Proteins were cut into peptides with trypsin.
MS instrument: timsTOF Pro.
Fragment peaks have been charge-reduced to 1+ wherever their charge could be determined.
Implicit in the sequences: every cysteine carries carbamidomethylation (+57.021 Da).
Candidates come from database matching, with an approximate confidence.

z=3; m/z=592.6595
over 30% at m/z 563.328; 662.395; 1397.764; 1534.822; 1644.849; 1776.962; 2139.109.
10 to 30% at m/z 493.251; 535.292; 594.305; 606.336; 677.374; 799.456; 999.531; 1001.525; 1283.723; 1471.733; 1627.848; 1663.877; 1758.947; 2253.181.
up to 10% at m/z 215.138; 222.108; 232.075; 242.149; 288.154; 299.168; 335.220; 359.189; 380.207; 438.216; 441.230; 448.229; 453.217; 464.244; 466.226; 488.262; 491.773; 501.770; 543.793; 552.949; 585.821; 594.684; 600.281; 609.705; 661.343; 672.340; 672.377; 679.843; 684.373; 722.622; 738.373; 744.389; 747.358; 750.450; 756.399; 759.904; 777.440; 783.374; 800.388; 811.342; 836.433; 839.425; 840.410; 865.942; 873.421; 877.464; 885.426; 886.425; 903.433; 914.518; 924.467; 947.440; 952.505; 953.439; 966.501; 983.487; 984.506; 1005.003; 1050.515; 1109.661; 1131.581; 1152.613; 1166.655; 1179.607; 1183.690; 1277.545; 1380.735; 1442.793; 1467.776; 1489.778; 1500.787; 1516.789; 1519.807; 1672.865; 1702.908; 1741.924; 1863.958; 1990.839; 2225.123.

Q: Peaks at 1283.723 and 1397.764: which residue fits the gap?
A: Between the peaks lies a gap of 114.041, matching asparagine (N), for which the residue mass is 114.043.

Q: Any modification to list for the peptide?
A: No, there is none to report.

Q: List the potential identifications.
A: LQHNLAVSNHVFQLR (confident)

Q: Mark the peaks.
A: 242.149 b2 | 299.168 internal NLA | 380.207 b7-17^2 | 493.251 b4 | 563.328 y4 | 585.821 y10^2 | 606.336 b5 | 662.395 y5 | 672.340 b12-17^2 | 677.374 b6 | 799.456 y6 | 1152.613 y10-18 | 1283.723 y11 | 1380.735 y12-17 | 1397.764 y12 | 1471.733 b13-17 | 1534.822 y13 | 1644.849 y14-18

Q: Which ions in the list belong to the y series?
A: y4, y5, y6, y10, y11, y12 and y13.

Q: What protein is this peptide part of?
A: Zinc finger MIZ domain-containing protein 2 (Zmiz2, Q8CIE2), residues 438 to 452.